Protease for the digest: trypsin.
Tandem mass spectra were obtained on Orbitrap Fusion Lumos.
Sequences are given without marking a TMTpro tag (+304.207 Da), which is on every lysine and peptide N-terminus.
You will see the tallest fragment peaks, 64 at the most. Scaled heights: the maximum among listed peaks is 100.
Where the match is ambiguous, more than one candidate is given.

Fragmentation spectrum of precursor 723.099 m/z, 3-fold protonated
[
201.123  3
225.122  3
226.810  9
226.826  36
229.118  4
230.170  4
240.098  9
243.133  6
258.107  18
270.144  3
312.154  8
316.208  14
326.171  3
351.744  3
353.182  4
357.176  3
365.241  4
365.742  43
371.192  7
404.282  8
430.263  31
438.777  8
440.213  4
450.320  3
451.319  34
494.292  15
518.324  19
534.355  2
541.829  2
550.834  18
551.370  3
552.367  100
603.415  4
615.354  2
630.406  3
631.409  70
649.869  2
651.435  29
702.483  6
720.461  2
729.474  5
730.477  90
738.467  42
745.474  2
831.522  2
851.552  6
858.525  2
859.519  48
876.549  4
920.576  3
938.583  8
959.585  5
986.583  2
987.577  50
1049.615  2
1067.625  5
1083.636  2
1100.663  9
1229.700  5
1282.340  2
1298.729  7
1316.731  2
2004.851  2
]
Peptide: VNLVEQLESLSVTK (0.99)
Modifications: only the fixed ones | Elemental formula: C84[13C]14H169N19[15N]4O30 | Order not shown by the fragments: none
Peak labels:
201.123  int. SL
225.122  int. LE-H2O
229.118  int. VE
240.098  int. EQ-H2O
243.133  int. LE
258.107  int. EQ
353.182  int. EQL-H2O
357.176  int. VEQ
371.192  int. EQL
404.282  b1
451.319  y1
518.324  b2
534.355  y2-H2O
552.367  y2
603.415  a3
631.409  b3
651.435  y3
702.483  a4
720.461  y4-H2O
730.477  b4
738.467  y4
831.522  a5
851.552  y5
859.519  b5
920.576  y6-H2O
938.583  y6
959.585  a6
987.577  b6
1049.615  y7-H2O
1067.625  y7
1083.636  b7-NH3
1100.663  b7
1229.700  b8
1298.729  b9-H2O
1316.731  b9